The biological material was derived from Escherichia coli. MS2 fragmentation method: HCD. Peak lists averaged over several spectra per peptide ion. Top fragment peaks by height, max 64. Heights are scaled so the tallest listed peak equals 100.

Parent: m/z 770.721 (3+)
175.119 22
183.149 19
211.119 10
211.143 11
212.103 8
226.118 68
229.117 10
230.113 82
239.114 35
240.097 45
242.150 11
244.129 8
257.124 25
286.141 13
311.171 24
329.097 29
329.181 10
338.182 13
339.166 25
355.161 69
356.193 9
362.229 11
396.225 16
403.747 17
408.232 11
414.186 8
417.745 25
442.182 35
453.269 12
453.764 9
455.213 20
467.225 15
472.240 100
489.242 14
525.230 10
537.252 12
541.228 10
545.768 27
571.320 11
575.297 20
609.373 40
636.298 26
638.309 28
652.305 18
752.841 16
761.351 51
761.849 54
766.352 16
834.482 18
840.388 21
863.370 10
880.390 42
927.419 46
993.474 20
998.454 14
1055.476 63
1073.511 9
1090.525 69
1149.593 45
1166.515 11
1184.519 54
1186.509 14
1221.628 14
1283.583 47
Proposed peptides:
- PLRLEPQAEDAPLNNYANER - 99%
Mods: none
Elemental formula: C99H156N30O34
Matched intensity: 31%
Taxon: Escherichia coli
Order taken from the database: P1-L2, R3-E5, P6-Q7, A8-D10, A17-E19
Assigned peaks: 175.12: y1 | 183.15: a2 | 211.14: b2 | 355.16: internal-EPQ | 396.23: internal-APLN | 417.75: b7^2+ | 489.24: y4 | 537.25: y9-NH3^2+ | 541.23: internal-PQAED | 545.77: y9^2+ | 575.30: b10^2+ | 609.37: b5 | 652.31: y5 | 766.35: y6 | 834.48: b7 | 863.37: y7-NH3 | 880.39: y7 | 993.47: y8 | 1090.53: y9 | 1149.59: b10